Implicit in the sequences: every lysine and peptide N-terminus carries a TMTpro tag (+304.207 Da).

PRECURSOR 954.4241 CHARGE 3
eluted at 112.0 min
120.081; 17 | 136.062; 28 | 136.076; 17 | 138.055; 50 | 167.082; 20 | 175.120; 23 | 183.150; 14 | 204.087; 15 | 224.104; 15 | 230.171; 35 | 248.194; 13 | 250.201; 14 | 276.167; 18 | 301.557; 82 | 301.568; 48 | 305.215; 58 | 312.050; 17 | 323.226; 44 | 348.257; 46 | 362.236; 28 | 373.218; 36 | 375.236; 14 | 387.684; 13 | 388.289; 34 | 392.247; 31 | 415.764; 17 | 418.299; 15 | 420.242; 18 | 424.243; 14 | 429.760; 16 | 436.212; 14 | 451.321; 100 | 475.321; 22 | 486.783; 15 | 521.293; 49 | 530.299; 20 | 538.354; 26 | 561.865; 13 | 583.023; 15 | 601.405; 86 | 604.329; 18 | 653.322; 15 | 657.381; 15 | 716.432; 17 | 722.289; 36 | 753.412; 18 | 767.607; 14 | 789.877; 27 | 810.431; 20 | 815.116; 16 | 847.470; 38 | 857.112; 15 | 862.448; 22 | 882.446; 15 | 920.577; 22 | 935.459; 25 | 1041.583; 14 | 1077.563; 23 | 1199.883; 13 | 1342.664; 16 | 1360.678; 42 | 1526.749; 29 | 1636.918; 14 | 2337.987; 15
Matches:
* SRQS[+79.9663]LNS[+79.9663]PS[+79.9663]PGETEMDLLVTR - 95%
Elemental formula: C103[13C]7H189N30[15N]2O48P3S
Theoretical neutral mass: 2860.2441 Da
Backbone bonds with an ion: 9 of 20
Ions assigned:
175.12	y1
276.17	y2
305.22	whole tag
373.22	b4-H3PO4²⁺
375.24	y3
392.25	b1
424.24	y7²⁺
429.76	b5-H3PO4²⁺
486.78	b6-H3PO4²⁺
601.41	y5
716.43	y6
847.47	y7
1077.56	y9
1342.66	y12-H2O
1360.68	y12
1526.75	y14-H3PO4

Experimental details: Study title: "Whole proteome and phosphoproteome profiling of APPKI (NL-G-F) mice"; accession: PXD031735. The biological material was derived from Mus musculus. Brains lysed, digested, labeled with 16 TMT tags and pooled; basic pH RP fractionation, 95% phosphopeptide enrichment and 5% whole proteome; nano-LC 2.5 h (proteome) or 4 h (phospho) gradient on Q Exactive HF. Peptides were generated by digestion with trypsin. Data were collected with HCD fragmentation on Q Exactive HF.